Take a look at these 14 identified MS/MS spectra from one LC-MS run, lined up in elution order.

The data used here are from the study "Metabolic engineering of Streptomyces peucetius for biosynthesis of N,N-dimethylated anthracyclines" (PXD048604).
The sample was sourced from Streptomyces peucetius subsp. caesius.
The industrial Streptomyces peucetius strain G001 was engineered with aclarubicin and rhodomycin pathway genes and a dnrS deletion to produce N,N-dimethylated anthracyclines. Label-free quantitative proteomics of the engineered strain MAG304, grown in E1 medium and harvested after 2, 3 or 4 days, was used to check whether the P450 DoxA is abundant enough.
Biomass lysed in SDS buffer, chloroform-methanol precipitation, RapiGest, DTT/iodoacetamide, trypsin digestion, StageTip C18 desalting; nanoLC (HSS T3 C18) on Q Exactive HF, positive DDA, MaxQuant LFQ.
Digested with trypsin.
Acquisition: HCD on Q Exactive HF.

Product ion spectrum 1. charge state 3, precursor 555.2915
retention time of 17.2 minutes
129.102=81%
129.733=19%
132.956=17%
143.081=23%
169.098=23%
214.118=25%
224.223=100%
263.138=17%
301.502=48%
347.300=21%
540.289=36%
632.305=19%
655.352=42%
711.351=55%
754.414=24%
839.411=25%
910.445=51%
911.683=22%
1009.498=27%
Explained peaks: y4+ 540.29, y6+ +GN 711.35, y7+ +Q 839.41, y8+ +A 910.45, y9+ +V 1009.50, b8+ 655.35, b9+ +V 754.41, int(AAA) 214.12
Top candidate: KAAAAAGNVAQGNHEVR (prob. 90%)
Residues the ladder does not order: K1-N8, G12-N13, H14-R17

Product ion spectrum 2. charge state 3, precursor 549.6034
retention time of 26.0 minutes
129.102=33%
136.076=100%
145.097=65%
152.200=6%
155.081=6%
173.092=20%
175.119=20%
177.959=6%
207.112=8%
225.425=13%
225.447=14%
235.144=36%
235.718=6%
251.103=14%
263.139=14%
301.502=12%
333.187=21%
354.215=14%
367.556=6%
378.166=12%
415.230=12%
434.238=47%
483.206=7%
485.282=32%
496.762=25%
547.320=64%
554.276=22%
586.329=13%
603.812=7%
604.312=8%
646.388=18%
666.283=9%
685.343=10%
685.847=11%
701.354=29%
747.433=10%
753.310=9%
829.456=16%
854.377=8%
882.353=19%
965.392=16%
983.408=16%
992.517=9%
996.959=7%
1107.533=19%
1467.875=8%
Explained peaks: y1+ +R 175.12, y3+ +GT 333.19, y4+ +T 434.24, y5+ +L 547.32, y6+ +V 646.39, y7+ +T 747.43, b6-H2O+ 666.28, b7-H2O+ 753.31, b8-H2O+ 882.35, b9-H2O+ 983.41
Top candidate: EPGREDSETVLTGTR (prob. 90%)
Protein: Dihydroorotase (pyrC, A0ABY6I269); Location: 61-75; Residues the ladder does not order: E1-E8, G13-T14

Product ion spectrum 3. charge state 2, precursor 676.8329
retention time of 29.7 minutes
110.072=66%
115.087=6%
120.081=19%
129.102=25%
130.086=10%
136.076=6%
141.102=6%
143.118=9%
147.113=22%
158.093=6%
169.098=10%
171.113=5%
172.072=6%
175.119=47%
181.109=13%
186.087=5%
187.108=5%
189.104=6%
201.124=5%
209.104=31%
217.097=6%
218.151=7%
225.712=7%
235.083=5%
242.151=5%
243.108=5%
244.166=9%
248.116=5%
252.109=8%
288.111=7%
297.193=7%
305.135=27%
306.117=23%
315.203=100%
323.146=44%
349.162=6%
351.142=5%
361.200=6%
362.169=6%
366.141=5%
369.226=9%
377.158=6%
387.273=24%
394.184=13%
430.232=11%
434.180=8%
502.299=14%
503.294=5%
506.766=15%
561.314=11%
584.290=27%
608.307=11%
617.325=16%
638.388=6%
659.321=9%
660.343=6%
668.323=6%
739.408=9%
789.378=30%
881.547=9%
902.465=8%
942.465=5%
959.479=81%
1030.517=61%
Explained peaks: y1+ +R 175.12, y3+ +VL 387.27, y4+ +D 502.30, y5+ +D 617.33, y7+ +GD 789.38, y8+ +L 902.47, y9+ +G 959.48, y10+ +A 1030.52, y11++ +H 584.29, b2+ +AN 186.09, b3+ +H 323.15, b4+ +A 394.18, b3-H2O+ 305.14, b3-NH3+ 306.12, b4-NH3+ 377.16, b5-NH3+ 434.18, a2+ 158.09, prec-NH3++ 668.32, int(GL-CO) 143.12, int(GL) 171.11, int(HA-CO) 181.11, int(HA) 209.10, int(AGL) 242.15, int(NH) 252.11, imm(H) 110.07
Top candidate: ANHAGLGDDDVLR (prob. 99%)
Residues the ladder does not order: A1-N2, G7-D8, V11-L12

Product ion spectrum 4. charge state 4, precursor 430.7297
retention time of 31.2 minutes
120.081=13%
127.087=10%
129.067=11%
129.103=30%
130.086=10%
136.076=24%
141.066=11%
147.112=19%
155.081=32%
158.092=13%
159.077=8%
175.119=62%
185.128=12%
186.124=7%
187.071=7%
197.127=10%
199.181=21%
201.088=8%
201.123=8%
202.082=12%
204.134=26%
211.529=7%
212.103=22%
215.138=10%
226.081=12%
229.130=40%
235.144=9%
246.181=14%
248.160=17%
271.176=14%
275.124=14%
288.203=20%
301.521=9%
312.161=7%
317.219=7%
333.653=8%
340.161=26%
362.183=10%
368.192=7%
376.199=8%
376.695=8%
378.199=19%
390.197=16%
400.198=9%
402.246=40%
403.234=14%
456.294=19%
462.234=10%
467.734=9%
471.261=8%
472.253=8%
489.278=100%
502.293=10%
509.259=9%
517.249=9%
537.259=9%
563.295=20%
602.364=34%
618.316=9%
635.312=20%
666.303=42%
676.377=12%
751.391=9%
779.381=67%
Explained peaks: y1+ +R 175.12, y2+ +L 288.20, y3+ +N 402.25, y4+ +S 489.28, y5+ +L 602.36, y9++ 471.26, b3+ +VYH 400.20, b4+ +H 537.26, b5+ +E 666.30, b5++ 333.65, b6+ +I 779.38, b6++ 390.20, y1-NH3+ 158.09, y2-NH3+ 271.18, y4-NH3+ 472.25, a2+ 235.14, a4+ 509.26, a6+ 751.39, int(PG-CO) 127.09, int(PG) 155.08, int(LS) 201.12, int(SN) 202.08, int(PGG) 212.10, int(HH) 275.12, int(PGGQ) 340.16, int(HHEI) 517.25, imm(Y) 136.08
Top candidate: VYHHEIPGGQLSNLR (prob. 99%)
Protein: Pyruvate carboxylase (OGH68_01335, A0ABY6HZW2); Location: 821-835; Residues the ladder does not order: V1-H3, P7-Q10

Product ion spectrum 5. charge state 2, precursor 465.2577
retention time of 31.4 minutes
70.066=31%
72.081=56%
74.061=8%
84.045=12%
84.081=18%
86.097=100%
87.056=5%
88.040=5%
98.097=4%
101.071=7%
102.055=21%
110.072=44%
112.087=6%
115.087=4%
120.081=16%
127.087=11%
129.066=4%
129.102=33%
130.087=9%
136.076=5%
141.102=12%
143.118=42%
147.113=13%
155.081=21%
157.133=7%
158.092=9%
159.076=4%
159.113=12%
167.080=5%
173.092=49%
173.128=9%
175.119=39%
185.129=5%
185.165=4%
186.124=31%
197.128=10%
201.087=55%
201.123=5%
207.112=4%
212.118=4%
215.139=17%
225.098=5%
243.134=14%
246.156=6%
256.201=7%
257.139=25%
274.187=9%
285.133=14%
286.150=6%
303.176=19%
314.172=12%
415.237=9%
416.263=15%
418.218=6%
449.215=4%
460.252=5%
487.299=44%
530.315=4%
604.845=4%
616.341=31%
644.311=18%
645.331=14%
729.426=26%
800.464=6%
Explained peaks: y1+ +R 175.12, y2+ +A 246.16, y3+ +G 303.18, y4+ +L 416.26, y5+ +A 487.30, y6+ +E 616.34, y7+ +L 729.43, b2+ +AE 201.09, b3+ +L 314.17, y1-NH3+ 158.09, y3-NH3+ 286.15, a2+ 173.09, imm(E-H2O) 84.05, imm(L/I) 86.10, imm(E) 102.06, imm(R-NH3) 112.09
Top candidate: AELEALGAR (prob. 99%)
Residues the ladder does not order: A1-E2

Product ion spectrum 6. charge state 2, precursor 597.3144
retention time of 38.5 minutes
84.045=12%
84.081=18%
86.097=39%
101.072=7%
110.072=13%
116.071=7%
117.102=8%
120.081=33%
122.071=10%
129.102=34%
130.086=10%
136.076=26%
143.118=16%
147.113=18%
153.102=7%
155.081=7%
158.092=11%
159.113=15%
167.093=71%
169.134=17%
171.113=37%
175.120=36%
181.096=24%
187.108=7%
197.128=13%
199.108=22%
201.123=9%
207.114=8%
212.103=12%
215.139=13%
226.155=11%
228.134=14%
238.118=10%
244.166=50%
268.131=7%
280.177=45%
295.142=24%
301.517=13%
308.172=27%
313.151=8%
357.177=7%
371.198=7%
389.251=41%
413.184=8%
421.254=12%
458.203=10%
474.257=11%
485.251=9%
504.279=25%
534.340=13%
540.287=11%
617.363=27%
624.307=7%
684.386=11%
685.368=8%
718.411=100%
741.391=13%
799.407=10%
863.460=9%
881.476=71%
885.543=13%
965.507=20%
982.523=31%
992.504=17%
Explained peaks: y1+ +R 175.12, y3+ +TL 389.25, y4+ +D 504.28, y5+ +I 617.36, y6+ +T 718.41, y7+ +Y 881.48, y8+ +T 982.52, y9++ +P 540.29, b3+ +GGP 212.10, b4+ +T 313.15, y1-NH3+ 158.09, y7-H2O+ 863.46, b4-H2O+ 295.14, b5-H2O+ 458.20, imm(L/I) 86.10, imm(Y) 136.08
Top candidate: GGPTYTIDTLR (prob. 99%)
Protein: Probable nicotinate-nucleotide adenylyltransferase (nadD, A0ABY6I774); Location: 97-107; Residues the ladder does not order: T9-L10

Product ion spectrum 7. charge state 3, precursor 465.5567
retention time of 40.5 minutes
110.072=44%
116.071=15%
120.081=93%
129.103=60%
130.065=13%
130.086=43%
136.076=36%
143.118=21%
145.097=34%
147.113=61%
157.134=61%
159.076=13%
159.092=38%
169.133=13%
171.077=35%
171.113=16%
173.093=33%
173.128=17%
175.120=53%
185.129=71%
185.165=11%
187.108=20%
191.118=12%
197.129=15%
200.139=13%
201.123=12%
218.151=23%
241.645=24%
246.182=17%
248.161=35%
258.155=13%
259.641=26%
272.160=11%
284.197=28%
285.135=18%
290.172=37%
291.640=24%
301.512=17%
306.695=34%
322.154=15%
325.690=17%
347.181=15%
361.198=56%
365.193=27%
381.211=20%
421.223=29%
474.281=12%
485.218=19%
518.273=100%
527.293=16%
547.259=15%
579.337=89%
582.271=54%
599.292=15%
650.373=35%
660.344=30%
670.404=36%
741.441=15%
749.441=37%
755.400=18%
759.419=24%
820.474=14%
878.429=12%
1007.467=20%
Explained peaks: y1+ +R 175.12, y2+ +M(+15.99) 322.15, y3+ +Y 485.22, y4+ +P 582.27, y4++ 291.64, b3+ +NLH 365.19, b5+ +FS 599.29, y2-CH4SO+ 258.16, y4-CH4SO+ 518.27, y4-CH4SO++ 259.64, b3-H2O+ 347.18, a2+ 200.14, imm(H) 110.07, imm(F) 120.08, imm(Y) 136.08
Top candidate: NLHFSVDPYM(+15.99)R (prob. 99%)
Residues the ladder does not order: N1-H3, F4-S5, V6-D7
Likely also present: TAVLADWR, charge 2, m/z 466.25; its peaks: b2+ 173.09, b3+ 272.16, y2+ 361.20, y4+ 547.26, y5+ 660.34, y6+ 759.42

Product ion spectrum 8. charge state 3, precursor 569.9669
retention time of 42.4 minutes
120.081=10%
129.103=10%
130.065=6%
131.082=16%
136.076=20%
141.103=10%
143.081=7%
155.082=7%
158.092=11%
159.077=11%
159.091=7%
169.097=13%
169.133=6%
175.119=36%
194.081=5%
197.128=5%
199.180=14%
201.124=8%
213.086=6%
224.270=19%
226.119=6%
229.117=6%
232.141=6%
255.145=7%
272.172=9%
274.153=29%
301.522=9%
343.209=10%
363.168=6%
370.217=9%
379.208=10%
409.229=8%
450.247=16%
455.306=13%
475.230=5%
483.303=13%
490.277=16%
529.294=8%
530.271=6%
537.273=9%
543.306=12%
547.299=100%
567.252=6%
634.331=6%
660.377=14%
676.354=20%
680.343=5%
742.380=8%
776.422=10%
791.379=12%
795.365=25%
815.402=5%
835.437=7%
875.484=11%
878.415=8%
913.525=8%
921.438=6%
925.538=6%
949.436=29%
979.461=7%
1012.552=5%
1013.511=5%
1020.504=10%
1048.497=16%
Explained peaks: y1+ +R 175.12, y3+ +GF 379.21, y4+ +A 450.25, y5+ +P 547.30, y5++ 274.15, y6+ +L 660.38, y9+ +PGV 913.53, b2+ +VE 229.12, b6+ 680.34, b7+ +D 795.37, b9+ +PG 949.44, b9++ 475.23, b10+ +V 1048.50, y1-NH3+ 158.09, y5-NH3+ 530.27, a2+ 201.12, a9+ 921.44, a10+ 1020.50, int(PA-CO) 141.10, int(PG) 155.08, int(PA) 169.10, int(DP) 213.09, int(PAG) 226.12, imm(F) 120.08
Top candidate: VELNHSDPGVLPAGFR (prob. 99%)
Protein: PhoH family protein (OGH68_23550, A0ABY6IBA5); Location: 92-107; Residues the ladder does not order: V1-E2, L3-S6, P8-G9, G14-F15

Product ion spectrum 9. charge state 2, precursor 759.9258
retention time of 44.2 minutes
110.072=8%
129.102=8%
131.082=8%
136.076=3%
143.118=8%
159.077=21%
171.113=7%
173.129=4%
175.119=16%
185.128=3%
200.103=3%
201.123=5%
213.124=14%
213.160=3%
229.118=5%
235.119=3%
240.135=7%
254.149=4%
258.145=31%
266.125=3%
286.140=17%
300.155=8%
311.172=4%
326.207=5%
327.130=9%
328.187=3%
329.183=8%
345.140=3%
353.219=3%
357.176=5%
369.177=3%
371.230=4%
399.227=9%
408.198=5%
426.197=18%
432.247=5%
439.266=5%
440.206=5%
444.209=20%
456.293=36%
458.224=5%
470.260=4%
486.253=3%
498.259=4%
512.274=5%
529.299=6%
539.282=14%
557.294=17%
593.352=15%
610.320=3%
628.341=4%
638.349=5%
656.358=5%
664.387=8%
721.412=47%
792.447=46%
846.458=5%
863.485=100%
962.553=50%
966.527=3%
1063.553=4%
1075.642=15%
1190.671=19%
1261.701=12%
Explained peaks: y1+ +R 175.12, y4+ +PAL 456.29, y5+ +H 593.35, y6+ +A 664.39, y7+ +G 721.41, y8+ +A 792.45, y9+ +A 863.49, y9++ 432.25, y10+ +V 962.55, y11+ +L 1075.64, y12+ +D 1190.67, y13+ +A 1261.70, b2+ +SA 159.08, b3+ +V 258.15, b4+ +A 329.18, b5+ +D 444.21, b6+ +L 557.29, b7+ +V 656.36, b12+ 1063.55, y4-NH3+ 439.27, y9-NH3+ 846.46, b3-H2O+ 240.14, b4-H2O+ 311.17, b5-H2O+ 426.20, b6-H2O+ 539.28, b7-H2O+ 638.35, a2+ 131.08, a6+ 529.30, int(AV-CO) 143.12, int(AV) 171.11, int(AL) 185.13, int(AAG) 200.10, int(DL-CO) 201.12, int(LV) 213.16, int(DL) 229.12, int(HP) 235.12, int(GAH) 266.13, int(VAD) 286.14, int(ADL) 300.16, int(DLV) 328.19, int(AVAD) 357.18, int(VADL) 399.23, imm(H) 110.07
Top candidate: SAVADLVAAGAHPALR (prob. 99%)
Protein: Indole-3-glycerol phosphate synthase (trpC, A0ABY6I6V4); Location: 250-265; Residues the ladder does not order: S1-A2, P13-L15

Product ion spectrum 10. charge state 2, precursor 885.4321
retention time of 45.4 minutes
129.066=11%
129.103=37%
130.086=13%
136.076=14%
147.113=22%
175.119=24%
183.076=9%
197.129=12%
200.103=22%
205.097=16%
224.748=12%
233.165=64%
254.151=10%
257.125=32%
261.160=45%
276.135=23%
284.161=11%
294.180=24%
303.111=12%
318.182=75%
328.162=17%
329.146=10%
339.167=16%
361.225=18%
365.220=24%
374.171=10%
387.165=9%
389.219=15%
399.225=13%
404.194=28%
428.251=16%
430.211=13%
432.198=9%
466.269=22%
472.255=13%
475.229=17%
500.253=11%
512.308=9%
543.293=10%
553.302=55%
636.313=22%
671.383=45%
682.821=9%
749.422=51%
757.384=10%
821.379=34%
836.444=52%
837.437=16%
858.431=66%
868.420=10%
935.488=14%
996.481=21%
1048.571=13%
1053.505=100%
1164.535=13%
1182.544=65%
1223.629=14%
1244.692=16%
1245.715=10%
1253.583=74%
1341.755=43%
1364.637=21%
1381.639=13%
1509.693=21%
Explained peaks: y1+ +K 147.11, y2+ +F 294.18, y3+ +A 365.22, y4+ +T 466.27, y5+ +S 553.30, y7+ +PV 749.42, y8+ +S 836.44, y9+ +C(+57.02) 996.48, y10+ +G 1053.51, y11+ +E 1182.54, y12+ +A 1253.58, y13+ +Q 1381.64, y15+ +GA 1509.69, b2+ +IF 261.16, b3+ +G 318.18, b4+ +A 389.22, y1-H2O+ 129.10, y1-NH3+ 130.09, y11-H2O+ 1164.54, y13-NH3++ 682.82, b5-NH3+ 500.25, a2+ 233.17, a4+ 361.23, int(GA) 129.07, int(PV) 197.13, int(AQ) 200.10, int(FG) 205.10, int(GAQ) 257.13, int(FGA) 276.14, int(SPV) 284.16, int(GAQA) 328.16, int(QAE) 329.15, int(FGAQ) 404.19
Top candidate: IFGAQAEGC(+57.02)SPVSTAFK (prob. 99%)
Residues the ladder does not order: I1-F2, P11-V12

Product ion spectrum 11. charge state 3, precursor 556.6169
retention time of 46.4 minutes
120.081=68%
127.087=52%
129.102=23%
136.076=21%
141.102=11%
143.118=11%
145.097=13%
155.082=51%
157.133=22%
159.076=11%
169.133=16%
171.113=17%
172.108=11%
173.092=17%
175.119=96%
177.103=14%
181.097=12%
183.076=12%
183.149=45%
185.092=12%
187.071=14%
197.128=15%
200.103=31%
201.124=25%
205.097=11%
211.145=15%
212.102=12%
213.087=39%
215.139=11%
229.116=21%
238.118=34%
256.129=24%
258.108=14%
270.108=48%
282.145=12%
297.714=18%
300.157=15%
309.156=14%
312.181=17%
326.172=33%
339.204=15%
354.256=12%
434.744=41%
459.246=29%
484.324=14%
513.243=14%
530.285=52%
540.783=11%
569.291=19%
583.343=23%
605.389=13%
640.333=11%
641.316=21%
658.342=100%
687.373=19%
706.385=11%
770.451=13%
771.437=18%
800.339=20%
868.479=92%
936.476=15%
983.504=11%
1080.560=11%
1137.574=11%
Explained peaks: y1+ +R 175.12, y2+ +H 312.18, y3+ +F 459.25, y4+ +A 530.29, y5+ +Q 658.34, y7+ +PI 868.48, y7++ 434.74, y8+ +D 983.50, y9+ +P 1080.56, y9++ 540.78, y10+ +G 1137.57, y10++ 569.29, b2+ +GP 155.08, b3+ +T 256.13, y5-NH3+ 641.32, b3-H2O+ 238.12, b4-H2O+ 309.16, b6-H2O+ 513.24, a2+ 127.09, int(TA-CO) 145.10, int(QA-CO) 172.11, int(TA) 173.09, int(GF-CO) 177.10, int(PI-CO) 183.15, int(PD-CO) 185.09, int(QA) 200.10, int(GF) 205.10, int(PI) 211.15, int(PD) 213.09, int(GPD) 270.11, int(DPI) 326.17, int(PIQ) 339.20, imm(F) 120.08
Top candidate: GPTAGFGPDPIQAFHR (prob. 99%)
Residues the ladder does not order: G1-P2, A4-F6, P10-I11

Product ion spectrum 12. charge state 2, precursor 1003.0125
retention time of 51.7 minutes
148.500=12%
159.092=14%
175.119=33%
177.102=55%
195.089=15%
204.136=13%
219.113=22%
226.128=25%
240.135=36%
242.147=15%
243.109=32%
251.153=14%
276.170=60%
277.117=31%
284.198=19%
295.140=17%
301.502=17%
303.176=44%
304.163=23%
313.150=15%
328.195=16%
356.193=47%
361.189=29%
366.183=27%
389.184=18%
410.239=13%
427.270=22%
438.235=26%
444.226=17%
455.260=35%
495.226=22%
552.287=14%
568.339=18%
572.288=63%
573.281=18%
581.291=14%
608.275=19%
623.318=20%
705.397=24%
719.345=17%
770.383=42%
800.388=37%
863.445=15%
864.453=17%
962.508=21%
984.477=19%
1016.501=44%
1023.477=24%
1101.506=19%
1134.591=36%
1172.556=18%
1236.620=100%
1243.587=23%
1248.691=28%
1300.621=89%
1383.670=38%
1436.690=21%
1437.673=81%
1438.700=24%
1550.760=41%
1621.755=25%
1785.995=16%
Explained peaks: y1+ +R 175.12, y4+ +YFS 572.29, y6+ +LD 800.39, y9+ +VSD 1101.51, y10+ +A 1172.56, y11+ +A 1243.59, y12+ +G 1300.62, y13+ +H 1437.67, y13++ 719.35, y14+ +I 1550.76, b3+ +GGQ 243.11, b4+ +L 356.19, b5+ +V 455.26, b6+ +I 568.34, b7+ +H 705.40, b5-NH3+ 438.24, b17-H2O++ 863.45, a4+ 328.20, int(AAV) 242.15
Top candidate: GGQLVIHGAAVSDLDYFSR (prob. 99%)
Protein: FAD-binding oxidoreductase (OGH68_24785, A0ABY6IBH9); Location: 118-136; Residues the ladder does not order: G1-Q3, V11-D13, L14-D15, Y16-S18

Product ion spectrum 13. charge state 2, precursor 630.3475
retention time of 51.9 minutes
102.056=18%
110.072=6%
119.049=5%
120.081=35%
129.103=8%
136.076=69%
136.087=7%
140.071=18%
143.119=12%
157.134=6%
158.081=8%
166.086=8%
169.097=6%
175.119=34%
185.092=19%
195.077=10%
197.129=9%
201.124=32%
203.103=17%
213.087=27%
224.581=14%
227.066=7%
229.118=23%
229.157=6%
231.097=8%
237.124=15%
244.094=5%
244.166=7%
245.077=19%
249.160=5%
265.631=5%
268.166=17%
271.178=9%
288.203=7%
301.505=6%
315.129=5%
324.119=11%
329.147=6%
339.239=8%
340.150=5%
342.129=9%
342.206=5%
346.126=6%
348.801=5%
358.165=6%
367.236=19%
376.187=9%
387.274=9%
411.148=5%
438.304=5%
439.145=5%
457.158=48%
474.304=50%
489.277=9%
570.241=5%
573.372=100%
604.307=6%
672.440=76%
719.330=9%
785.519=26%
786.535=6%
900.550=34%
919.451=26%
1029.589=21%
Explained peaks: y1+ +R 175.12, y2+ +L 288.20, y3+ +V 387.27, y4+ +S 474.30, y5+ +V 573.37, y6+ +V 672.44, y7+ +L 785.52, y8+ +D 900.55, y9+ +E 1029.59, b2+ +ET 231.10, y2-NH3+ 271.18, b2-H2O+ 213.09, b3-H2O+ 342.13, b4-H2O+ 457.16, b5-H2O+ 570.24, a1+ 102.06, a2+ 203.10, int(ED-H2O) 227.07, int(ED) 245.08, int(TED) 346.13
Top candidate: ETEDLVVSVLR (prob. 99%)
Protein: Potassium channel family protein (OGH68_18905, A0ABY6IAU8); Location: 312-322; Residues the ladder does not order: E1-T2
Likely also present: DLISLDDISGGR, charge 2, m/z 630.83; its peaks: b2+ 229.12, y5+ 489.28, y6+ 604.31, y7+ 719.33, y9+ 919.45

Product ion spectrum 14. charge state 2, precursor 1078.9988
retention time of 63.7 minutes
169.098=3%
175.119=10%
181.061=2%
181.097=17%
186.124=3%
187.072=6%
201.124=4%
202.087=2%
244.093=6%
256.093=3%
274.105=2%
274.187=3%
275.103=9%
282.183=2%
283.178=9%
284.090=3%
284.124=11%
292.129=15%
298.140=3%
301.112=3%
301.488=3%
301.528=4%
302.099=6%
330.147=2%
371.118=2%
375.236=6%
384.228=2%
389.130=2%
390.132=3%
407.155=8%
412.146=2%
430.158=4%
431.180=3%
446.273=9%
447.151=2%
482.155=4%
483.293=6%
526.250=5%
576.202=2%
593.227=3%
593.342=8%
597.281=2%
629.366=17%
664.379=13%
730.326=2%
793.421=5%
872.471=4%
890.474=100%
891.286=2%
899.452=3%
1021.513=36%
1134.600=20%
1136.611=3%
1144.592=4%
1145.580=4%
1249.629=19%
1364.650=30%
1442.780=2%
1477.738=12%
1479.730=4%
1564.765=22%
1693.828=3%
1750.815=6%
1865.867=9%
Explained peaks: y1+ +R 175.12, y2+ +V 274.19, y3+ +T 375.24, y4+ +A 446.27, y5+ +F 593.34, y6+ +A 664.38, y7+ +E 793.42, y8+ +P 890.47, y9+ +M 1021.51, y10+ +L 1134.60, y11+ +D 1249.63, y12+ +D 1364.65, y13+ +L 1477.74, y14+ +S 1564.77, y15+ +E 1693.83, y16+ +G 1750.82, y17+ +D 1865.87, b2+ +YQ 292.13, b3+ +D 407.16, b5+ +GE 593.23, y8-H2O+ 872.47, b2-NH3+ 275.10, b3-NH3+ 390.13, b4-NH3+ 447.15, b5-NH3+ 576.20, int(GE) 187.07, int(SL) 201.12, int(QD) 244.09, int(GES-H2O) 256.09, int(GES) 274.11, int(DGE-H2O) 284.09, int(PEA) 298.14, int(DGE) 302.10, int(DGES) 389.13, int(QDGE) 430.16, int(SLDD) 431.18
Top candidate: YQDGESLDDLMPEAFATVR (prob. 99%)
Residues the ladder does not order: Y1-Q2